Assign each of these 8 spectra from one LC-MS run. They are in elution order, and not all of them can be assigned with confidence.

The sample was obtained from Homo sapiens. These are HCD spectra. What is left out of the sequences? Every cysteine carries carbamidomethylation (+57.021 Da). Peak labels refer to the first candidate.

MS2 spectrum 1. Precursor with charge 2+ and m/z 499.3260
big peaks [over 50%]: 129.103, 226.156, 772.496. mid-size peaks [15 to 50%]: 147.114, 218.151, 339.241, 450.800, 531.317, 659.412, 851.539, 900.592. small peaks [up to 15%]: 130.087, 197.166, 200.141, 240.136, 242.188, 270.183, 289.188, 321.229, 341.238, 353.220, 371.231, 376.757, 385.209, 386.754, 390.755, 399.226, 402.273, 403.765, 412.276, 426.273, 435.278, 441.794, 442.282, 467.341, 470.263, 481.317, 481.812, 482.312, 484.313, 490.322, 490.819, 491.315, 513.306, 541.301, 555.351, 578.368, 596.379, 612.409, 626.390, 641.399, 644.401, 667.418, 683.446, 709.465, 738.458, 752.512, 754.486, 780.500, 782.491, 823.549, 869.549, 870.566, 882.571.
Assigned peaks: 147.114 = y1 +K, 218.151 = y2 +A, 289.188 = y3 +A, 402.273 = y4 +I, 531.317 = y5 +E, 659.412 = y6 +K, 772.496 = y7 +I, 386.754 = y7(2+), 900.592 = y8 +K, 450.800 = y8(2+), 226.156 = b2 +PK, 339.241 = b3 +I, 467.341 = b4 +K, 596.379 = b5 +E, 709.465 = b6 +I, 780.500 = b7 +A, 390.755 = b7(2+), 851.539 = b8 +A, 426.273 = b8(2+), 129.103 = y1-H2O, 130.087 = y1-NH3, 200.141 = y2-H2O, 513.306 = y5-H2O, 641.399 = y6-H2O, 754.486 = y7-H2O, 441.794 = y8-H2O(2+), 442.282 = y8-NH3(2+), 321.229 = b3-H2O, 578.368 = b5-H2O, 752.512 = a7, 823.549 = a8, 490.322 = precursor-H2O(2+), 242.188 = KI internal, 353.220 = IKE-H2O internal, 371.231 = IKE internal, 385.209 = EIAA internal, 484.313 = IKEI internal, 490.819 = precursor-H2O(2+) iso1
Proposed peptide: PKIKEIAAK, 0.99

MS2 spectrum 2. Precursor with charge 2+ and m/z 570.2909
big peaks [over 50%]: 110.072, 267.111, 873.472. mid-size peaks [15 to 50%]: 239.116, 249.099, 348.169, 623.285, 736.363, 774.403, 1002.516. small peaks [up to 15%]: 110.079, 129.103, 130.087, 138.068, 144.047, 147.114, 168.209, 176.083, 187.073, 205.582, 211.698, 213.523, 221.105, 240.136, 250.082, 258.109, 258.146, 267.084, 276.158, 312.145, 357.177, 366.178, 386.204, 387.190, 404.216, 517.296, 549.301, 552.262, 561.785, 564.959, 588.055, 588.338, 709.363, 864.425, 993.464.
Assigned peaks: 147.114 = y1 +K, 276.158 = y2 +E, 404.216 = y3 +Q, 517.296 = y4 +I, 588.338 = y5 +A, 774.403 = y7 +GE, 873.472 = y8 +V, 1002.516 = y9 +E, 267.111 = b2 +HE, 366.178 = b3 +V, 623.285 = b6 +GEA, 312.145 = b6(2+), 736.363 = b7 +I, 864.425 = b8 +Q, 993.464 = b9 +E, 129.103 = y1-H2O, 130.087 = y1-NH3, 258.146 = y2-H2O, 386.204 = y3-H2O, 387.190 = y3-NH3, 249.099 = b2-H2O, 348.169 = b3-H2O, 239.116 = a2, 187.073 = GE internal, 258.109 = QE internal, 357.177 = VGEA internal, 110.072 = imm. H
Proposed peptide: HEVGEAIQEK, 0.99

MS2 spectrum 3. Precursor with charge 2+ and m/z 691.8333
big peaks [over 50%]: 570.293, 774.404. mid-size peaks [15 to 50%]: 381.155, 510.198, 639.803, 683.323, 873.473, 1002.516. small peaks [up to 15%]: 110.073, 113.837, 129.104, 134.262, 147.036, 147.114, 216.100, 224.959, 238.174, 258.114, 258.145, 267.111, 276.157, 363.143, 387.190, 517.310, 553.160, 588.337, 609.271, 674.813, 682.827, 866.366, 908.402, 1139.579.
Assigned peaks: 147.114 = y1 +K, 276.157 = y2 +E, 588.337 = y5 +AIQ, 774.404 = y7 +GE, 873.473 = y8 +V, 1002.516 = y9 +E, 1139.579 = y10 +H, 570.293 = y10(2+), 381.155 = b3 +N(+0.98)QH, 510.198 = b4 +E, 609.271 = b5 +V, 866.366 = b8 +GEA, 129.104 = y1-H2O, 258.145 = y2-H2O, 387.190 = y3-NH3, 363.143 = b3-H2O, 216.100 = a2, 682.827 = precursor-H2O(2+), 683.323 = precursor-NH3(2+), 267.111 = HE internal, 110.073 = imm. H
Proposed peptide: N(+0.98)QHEVGEAIQEK, 0.70; else NQ(+0.98)HEVGEAIQEK, 0.30
These differ only in where the modification sits.

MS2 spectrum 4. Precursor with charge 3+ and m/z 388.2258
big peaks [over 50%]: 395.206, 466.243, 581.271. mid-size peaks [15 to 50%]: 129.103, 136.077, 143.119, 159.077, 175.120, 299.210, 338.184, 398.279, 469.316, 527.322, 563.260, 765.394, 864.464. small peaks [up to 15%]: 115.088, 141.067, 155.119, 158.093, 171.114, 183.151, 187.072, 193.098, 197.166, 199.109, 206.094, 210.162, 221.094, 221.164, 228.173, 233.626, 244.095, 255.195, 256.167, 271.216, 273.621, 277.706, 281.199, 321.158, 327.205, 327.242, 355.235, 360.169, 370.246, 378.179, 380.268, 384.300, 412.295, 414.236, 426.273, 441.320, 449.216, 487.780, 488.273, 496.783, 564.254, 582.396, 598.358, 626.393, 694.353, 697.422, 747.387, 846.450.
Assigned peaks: 175.120 = y1 +R, 338.184 = y2 +Y, 395.206 = y3 +G, 466.243 = y4 +A, 233.626 = y4(2+), 581.271 = y5 +D, 694.353 = y6 +I, 765.394 = y7 +A, 864.464 = y8 +V, 496.783 = y9(2+) +K, 171.114 = b2 +AV, 299.210 = b3 +K, 398.279 = b4 +V, 469.316 = b5 +A, 582.396 = b6 +I, 697.422 = b7 +D, 158.093 = y1-NH3, 321.158 = y2-NH3, 378.179 = y3-NH3, 449.216 = y4-NH3, 563.260 = y5-H2O, 747.387 = y7-H2O, 846.450 = y8-H2O, 487.780 = y9-H2O(2+), 488.273 = y9-NH3(2+), 281.199 = b3-H2O, 380.268 = b4-H2O, 143.119 = a2, 271.216 = a3, 441.320 = a5, 159.077 = DA-CO internal, 187.072 = DA internal, 193.098 = GY-CO internal, 221.094 = GY internal, 228.173 = VK internal, 244.095 = DAG internal, 327.242 = VKV internal, 412.295 = KVAI internal, 136.077 = imm. Y
Proposed peptide: AVKVAIDAGYR, 0.99

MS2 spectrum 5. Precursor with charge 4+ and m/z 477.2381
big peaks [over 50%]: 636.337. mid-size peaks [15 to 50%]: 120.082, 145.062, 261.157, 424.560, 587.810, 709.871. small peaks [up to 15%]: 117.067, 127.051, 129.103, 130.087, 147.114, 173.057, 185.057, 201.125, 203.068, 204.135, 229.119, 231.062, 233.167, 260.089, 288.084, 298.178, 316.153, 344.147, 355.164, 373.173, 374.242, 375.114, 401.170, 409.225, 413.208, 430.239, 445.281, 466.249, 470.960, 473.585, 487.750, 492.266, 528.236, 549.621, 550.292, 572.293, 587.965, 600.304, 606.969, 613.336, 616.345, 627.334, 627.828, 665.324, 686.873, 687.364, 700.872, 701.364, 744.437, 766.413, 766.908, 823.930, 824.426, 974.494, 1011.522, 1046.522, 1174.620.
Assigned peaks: 445.281 = y5, 466.249 = y10(2+), 1046.522 = y11 +D, 1174.620 = y12 +K, 587.810 = y12(2+), 636.337 = y13(2+) +P, 424.560 = y13(3+), 709.871 = y14(2+) +F, 473.585 = y14(3+), 766.413 = y15(2+) +L, 823.930 = y16(2+) +D, 549.621 = y16(3+), 587.965 = y17(3+) +D, 606.969 = y18(3+) +G, 145.062 = b2 +SG, 260.089 = b3 +D, 375.114 = b4 +D, 201.125 = y2-NH3, 627.334 = y13-H2O(2+), 627.828 = y13-NH3(2+), 700.872 = y14-H2O(2+), 701.364 = y14-NH3(2+), 127.051 = b2-H2O, 117.067 = a2, 173.057 = GD internal, 203.068 = DD-CO internal, 229.119 = DL internal, 231.062 = DD internal, 288.084 = GDD internal, 344.147 = DDL internal, 401.170 = GDDL internal, 120.082 = imm. F, 766.908 = y15(2+) iso1, 824.426 = y16(2+) iso1
Proposed peptide: SGDDLFPKDDKGN(+0.98)AIGGKA, 0.99

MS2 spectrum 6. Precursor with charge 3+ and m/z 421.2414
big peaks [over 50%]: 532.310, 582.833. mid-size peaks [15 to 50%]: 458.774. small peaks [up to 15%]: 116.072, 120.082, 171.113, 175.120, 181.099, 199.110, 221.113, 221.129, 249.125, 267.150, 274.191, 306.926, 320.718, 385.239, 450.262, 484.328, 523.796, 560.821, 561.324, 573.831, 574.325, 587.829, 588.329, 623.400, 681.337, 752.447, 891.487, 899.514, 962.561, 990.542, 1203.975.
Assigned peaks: 175.120 = y1 +R, 274.191 = y2 +V, 484.328 = y4 +PL, 320.718 = y5(2+) +R, 385.239 = y6(2+) +E, 458.774 = y7(2+) +F, 532.310 = y8(2+) +F, 582.833 = y9(2+) +T, 199.110 = b2 +PT, 623.400 = y5-NH3, 752.447 = y6-NH3, 899.514 = y7-NH3, 450.262 = y7-NH3(2+), 523.796 = y8-NH3(2+), 573.831 = y9-H2O(2+), 574.325 = y9-NH3(2+), 181.099 = b2-H2O, 171.113 = a2, 221.129 = TF-CO internal, 249.125 = TF internal, 120.082 = imm. F
Proposed peptide: PTFFERPLVR, 0.99

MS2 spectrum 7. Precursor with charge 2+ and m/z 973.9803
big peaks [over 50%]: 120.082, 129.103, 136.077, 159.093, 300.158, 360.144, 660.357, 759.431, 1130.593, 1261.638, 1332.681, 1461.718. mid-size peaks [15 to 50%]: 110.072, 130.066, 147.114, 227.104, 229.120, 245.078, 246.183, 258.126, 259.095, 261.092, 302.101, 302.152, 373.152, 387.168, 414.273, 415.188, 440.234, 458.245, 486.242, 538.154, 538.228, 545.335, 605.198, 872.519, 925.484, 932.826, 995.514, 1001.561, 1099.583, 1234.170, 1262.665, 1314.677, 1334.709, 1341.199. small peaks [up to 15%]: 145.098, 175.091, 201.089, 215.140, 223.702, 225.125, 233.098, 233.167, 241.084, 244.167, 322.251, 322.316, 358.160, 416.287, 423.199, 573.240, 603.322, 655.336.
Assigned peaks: 147.114 = y1 +K, 246.183 = y2 +V, 416.287 = y4 +GL, 545.335 = y5 +E, 660.357 = y6 +D, 759.431 = y7 +V, 872.519 = y8 +L, 1001.561 = y9 +E, 1130.593 = y10 +E, 1261.638 = y11 +M, 1332.681 = y12 +A, 1461.718 = y13 +E, 229.120 = b2 +LD, 300.158 = b3 +A, 486.242 = b4 +W, 129.103 = y1-H2O, 1314.677 = y12-H2O, 458.245 = a4, 201.089 = EA internal, 233.098 = ME-CO internal, 241.084 = EE-H2O internal, 245.078 = DE internal, 258.126 = AW internal, 259.095 = EE internal, 261.092 = ME internal, 302.101 = DEG internal, 373.152 = DAW internal, 387.168 = AWE internal, 415.188 = DEGL internal, 159.093 = imm. W
Proposed peptide: LDAWEAMEELVDEGLVK, 0.99

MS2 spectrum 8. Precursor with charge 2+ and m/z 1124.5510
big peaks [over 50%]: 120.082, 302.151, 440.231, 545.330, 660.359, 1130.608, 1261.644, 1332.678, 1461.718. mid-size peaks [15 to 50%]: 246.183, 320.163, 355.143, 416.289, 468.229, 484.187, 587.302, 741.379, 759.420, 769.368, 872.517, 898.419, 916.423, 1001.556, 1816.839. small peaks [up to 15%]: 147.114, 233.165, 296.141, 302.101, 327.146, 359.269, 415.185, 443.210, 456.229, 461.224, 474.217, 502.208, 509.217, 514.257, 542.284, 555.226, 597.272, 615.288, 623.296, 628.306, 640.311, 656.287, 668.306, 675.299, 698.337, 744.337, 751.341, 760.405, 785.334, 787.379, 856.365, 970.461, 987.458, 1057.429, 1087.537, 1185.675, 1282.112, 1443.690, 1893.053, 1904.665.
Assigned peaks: 147.114 = y1 +K, 246.183 = y2 +V, 359.269 = y3 +L, 416.289 = y4 +G, 545.330 = y5 +E, 660.359 = y6 +D, 759.420 = y7 +V, 872.517 = y8 +L, 1001.556 = y9 +E, 1130.608 = y10 +E, 1261.644 = y11 +M, 1332.678 = y12 +A, 970.461 = b9-NH3, 302.101 = DEG internal, 415.185 = DEGL internal
Proposed peptide: TN(+0.98)ILDTWAAMEELVDEGLVK, 0.85